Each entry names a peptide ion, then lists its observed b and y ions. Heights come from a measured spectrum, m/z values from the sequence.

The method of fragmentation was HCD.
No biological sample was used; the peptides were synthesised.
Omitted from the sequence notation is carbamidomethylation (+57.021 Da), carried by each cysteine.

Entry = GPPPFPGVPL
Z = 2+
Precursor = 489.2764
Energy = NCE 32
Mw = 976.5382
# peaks
[132.10,5] <y1+>,
[155.08,9] <b2+>,
[229.15,100] <y2+>,
[252.13,6] <b3+>,
[482.30,7] <y5+>,
[496.26,10] <b5+>,
[650.33,6] <b7+>,
[749.40,14] <b8+>,
[823.47,4] <y8+>
END

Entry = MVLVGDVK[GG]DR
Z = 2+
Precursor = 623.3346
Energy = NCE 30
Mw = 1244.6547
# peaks
[175.12,5] <y1+>,
[231.12,53] <b2+>,
[290.15,2] <y2+>,
[344.20,34] <b3+>,
[402.20,2] <y6++>,
[443.27,3] <b4+>,
[451.74,6] <y7++>,
[508.28,9] <y8++>,
[532.28,6] <y3+>,
[557.81,2] <y9++>,
[631.35,13] <y4+>,
[746.38,9] <y5+>,
[803.40,100] <y6+>,
[902.47,50] <y7+>,
[1015.55,44] <y8+>,
[1114.62,3] <y9+>
END

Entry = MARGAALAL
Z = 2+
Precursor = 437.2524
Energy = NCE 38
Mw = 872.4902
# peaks
[132.10,74] <y1+>,
[203.08,2] <b2+>,
[203.14,28] <y2+>,
[359.19,11] <b3+>,
[416.21,2] <b4+>,
[487.24,13] <b5+>,
[558.28,100] <b6+>,
[671.37,61] <b7+>,
[742.40,15] <b8+>
END

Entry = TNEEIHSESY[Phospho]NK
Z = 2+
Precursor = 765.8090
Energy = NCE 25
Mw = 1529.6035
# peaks
[147.11,8] <y1+>,
[216.10,13] <b2+>,
[261.16,13] <y2+>,
[345.14,31] <b3+>,
[406.18,8] <b7++>,
[474.18,44] <b4+>,
[587.27,14] <b5+>,
[591.22,16] <y4+>,
[658.26,36] <y10++>,
[715.29,11] <y11++>,
[720.26,10] <y5+>,
[724.33,55] <b6+>,
[807.29,63] <y6+>,
[940.40,15] <b8+>,
[944.35,100] <y7+>,
[1057.44,31] <y8+>,
[1186.48,14] <y9+>
END

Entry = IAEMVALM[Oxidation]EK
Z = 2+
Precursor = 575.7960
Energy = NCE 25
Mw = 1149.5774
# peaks
[147.11,3] <y1+>,
[185.13,89] <b2+>,
[276.16,5] <y2+>,
[314.17,60] <b3+>,
[353.69,5] <y6++>,
[419.21,4] <y7++>,
[423.19,26] <y3+>,
[445.21,21] <b4+>,
[483.74,11] <y8++>,
[519.25,4] <y9++>,
[536.27,33] <y4+>,
[544.28,14] <b5+>,
[607.31,100] <y5+>,
[615.32,8] <b6+>,
[706.38,76] <y6+>,
[728.40,2] <b7+>,
[837.42,58] <y7+>,
[875.44,1] <b8+>,
[966.46,91] <y8+>,
[1037.50,48] <y9+>
END

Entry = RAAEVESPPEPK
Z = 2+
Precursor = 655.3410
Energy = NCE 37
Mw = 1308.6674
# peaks
[147.11,19] <y1+>,
[244.17,100] <y2+>,
[328.67,2] <b6++>,
[372.19,5] <b7++>,
[420.71,2] <b8++>,
[428.23,10] <b4+>,
[470.26,6] <y4+>,
[527.29,8] <b5+>,
[567.31,16] <y5+>,
[654.35,4] <y6+>,
[656.34,28] <b6+>,
[743.37,47] <b7+>,
[840.42,2] <b8+>,
[937.47,3] <b9+>,
[1066.52,52] <b10+>
END

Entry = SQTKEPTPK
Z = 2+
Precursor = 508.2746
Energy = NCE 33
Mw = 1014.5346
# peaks
[147.11,33] <y1+>,
[216.10,56] <b2+>,
[244.17,100] <y2+>,
[317.15,14] <b3+>,
[400.73,12] <y7++>,
[442.27,33] <y4+>,
[445.24,9] <b4+>,
[571.31,23] <y5+>,
[574.28,39] <b5+>,
[699.40,22] <y6+>,
[772.38,17] <b7+>,
[800.45,78] <y7+>
END

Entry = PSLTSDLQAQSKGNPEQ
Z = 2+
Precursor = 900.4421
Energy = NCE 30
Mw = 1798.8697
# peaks
[147.08,25] <y1+>,
[185.09,29] <b2+>,
[276.12,7] <y2+>,
[298.18,19] <b3+>,
[373.17,100] <y3+>,
[399.22,16] <b4+>,
[486.26,5] <b5+>,
[487.21,5] <y4+>,
[544.24,4] <y5+>,
[601.28,32] <b6+>,
[657.34,3] <b13++>,
[672.33,17] <y6+>,
[714.37,20] <b7+>,
[759.36,30] <y7+>,
[827.41,18] <b16++>,
[842.43,17] <b8+>,
[887.42,16] <y8+>,
[913.46,9] <b9+>,
[958.46,34] <y9+>,
[1041.52,7] <b10+>,
[1086.52,14] <y10+>,
[1199.60,13] <y11+>,
[1256.65,4] <b12+>,
[1313.67,4] <b13+>,
[1314.63,10] <y12+>,
[1401.66,14] <y13+>,
[1427.71,24] <b14+>,
[1502.71,8] <y14+>
END

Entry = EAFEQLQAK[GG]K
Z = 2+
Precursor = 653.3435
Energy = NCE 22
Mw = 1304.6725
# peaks
[147.11,38] <y1+>,
[201.09,28] <b2+>,
[348.16,21] <b3+>,
[389.25,23] <y2+>,
[415.25,5] <y6++>,
[460.29,58] <y3+>,
[477.20,19] <b4+>,
[479.77,7] <y7++>,
[553.30,100] <y8++>,
[588.35,67] <y4+>,
[588.82,17] <y9++>,
[605.26,14] <b5+>,
[701.43,76] <y5+>,
[718.34,24] <b6+>,
[829.49,70] <y6+>,
[846.40,12] <b7+>,
[917.44,11] <b8+>,
[958.53,56] <y7+>,
[1105.60,24] <y8+>,
[1159.57,32] <b9+>
END

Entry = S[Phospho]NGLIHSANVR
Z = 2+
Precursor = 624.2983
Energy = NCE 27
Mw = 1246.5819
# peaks
[175.12,10] <y1+>,
[274.19,3] <y2+>,
[282.05,4] <b2+>,
[339.07,13] <b3+>,
[342.18,11] <y6++>,
[388.23,4] <y3+>,
[398.72,11] <y7++>,
[452.15,14] <b4+>,
[455.27,6] <y8++>,
[459.27,9] <y4+>,
[483.78,25] <y9++>,
[540.80,23] <y10++>,
[546.30,54] <y5+>,
[683.36,100] <y6+>,
[702.30,8] <b6+>,
[796.44,47] <y7+>,
[909.53,5] <y8+>,
[966.55,4] <y9+>
END

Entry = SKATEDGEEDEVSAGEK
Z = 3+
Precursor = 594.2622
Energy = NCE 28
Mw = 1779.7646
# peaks
[147.11,4] <y1+>,
[216.13,16] <b2+>,
[246.13,2] <y5++>,
[276.16,2] <y2+>,
[287.17,3] <b3+>,
[295.66,4] <y6++>,
[333.18,16] <y3+>,
[388.22,8] <b4+>,
[404.21,18] <y4+>,
[409.68,5] <b8++>,
[417.70,3] <y8++>,
[474.20,4] <b9++>,
[482.22,2] <y9++>,
[491.25,100] <y5+>,
[517.26,11] <b5+>,
[531.71,9] <b10++>,
[590.31,64] <y6+>,
[596.24,9] <b11++>,
[632.29,13] <b6+>,
[689.31,13] <b7+>,
[719.36,29] <y7+>,
[818.35,33] <b8+>,
[834.38,47] <y8+>,
[947.40,11] <b9+>,
[963.43,22] <y9+>,
[1062.42,13] <b10+>,
[1191.46,16] <b11+>
END

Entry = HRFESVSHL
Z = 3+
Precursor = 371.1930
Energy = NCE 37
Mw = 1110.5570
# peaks
[132.10,37] <y1+>,
[147.59,42] <b2++>,
[221.12,10] <b3++>,
[269.16,38] <y2+>,
[285.64,78] <b4++>,
[294.17,67] <b2+>,
[329.16,100] <b5++>,
[356.19,33] <y3+>,
[422.21,16] <b7++>,
[441.24,10] <b3+>,
[542.29,26] <y5+>,
[570.28,73] <b4+>,
[657.31,99] <b5+>,
[756.38,30] <b6+>,
[843.41,6] <b7+>
END

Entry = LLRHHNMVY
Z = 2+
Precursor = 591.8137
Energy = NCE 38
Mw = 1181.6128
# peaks
[182.08,3] <y1+>,
[281.15,2] <y2+>,
[329.20,13] <b5++>,
[383.28,8] <b3+>,
[386.22,100] <b6++>,
[451.74,15] <b7++>,
[501.28,2] <b8++>,
[520.34,15] <b4+>,
[657.39,11] <b5+>,
[771.44,6] <b6+>,
[902.48,2] <b7+>,
[956.45,1] <y7+>
END

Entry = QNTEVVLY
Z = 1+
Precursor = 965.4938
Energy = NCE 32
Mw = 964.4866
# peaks
[243.11,63] <b2+>,
[295.17,7] <y2+>,
[344.16,36] <b3+>,
[473.20,100] <b4+>,
[572.27,81] <b5+>,
[671.34,28] <b6+>
END